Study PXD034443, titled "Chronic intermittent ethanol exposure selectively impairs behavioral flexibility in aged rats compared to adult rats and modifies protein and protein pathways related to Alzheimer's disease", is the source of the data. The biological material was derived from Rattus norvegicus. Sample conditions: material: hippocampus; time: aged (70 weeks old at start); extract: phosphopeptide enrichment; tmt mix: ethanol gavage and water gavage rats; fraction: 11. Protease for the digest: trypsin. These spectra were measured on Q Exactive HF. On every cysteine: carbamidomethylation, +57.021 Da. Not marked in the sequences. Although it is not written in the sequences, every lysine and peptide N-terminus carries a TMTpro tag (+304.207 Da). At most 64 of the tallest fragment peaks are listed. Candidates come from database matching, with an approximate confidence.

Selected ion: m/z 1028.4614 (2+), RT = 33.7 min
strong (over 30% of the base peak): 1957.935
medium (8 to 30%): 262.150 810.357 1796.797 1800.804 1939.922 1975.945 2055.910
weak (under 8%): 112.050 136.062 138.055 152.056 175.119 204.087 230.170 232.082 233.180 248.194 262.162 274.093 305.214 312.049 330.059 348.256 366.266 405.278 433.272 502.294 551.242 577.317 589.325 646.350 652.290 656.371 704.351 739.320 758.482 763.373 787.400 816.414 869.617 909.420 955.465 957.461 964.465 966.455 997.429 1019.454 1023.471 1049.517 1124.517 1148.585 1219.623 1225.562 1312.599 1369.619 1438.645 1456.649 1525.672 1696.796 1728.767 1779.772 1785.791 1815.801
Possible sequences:
  QS[Phospho]SGSTTNVASTSSDSR | probable
PTMs: phosphorylation on S2
Share of listed intensity explained: 31%
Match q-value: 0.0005
Protein's organism: Rattus norvegicus
Observed mass: 2054.908 Da
Fragment assignments: 175.119: y1, 262.150: y2, 305.214: whole tag, 405.278: a1, 433.272: b1, 502.294: b2-H3PO4, 551.242: y5, 589.325: b3-H3PO4, 646.350: b4-H3PO4, 652.290: y6, 739.320: y7, 810.357: y8, 909.420: y9, 1019.454: precursor-H2O 2+, 1023.471: y10, 1049.517: b8-H3PO4, 1124.517: y11, 1148.585: b9-H3PO4, 1219.623: b10-H3PO4, 1225.562: y12, 1312.599: y13, 1369.619: y14, 1438.645: y15-H2O, 1456.649: y15, 1525.672: y16-H3PO4, 1696.796: b15-H3PO4, 2055.910: precursor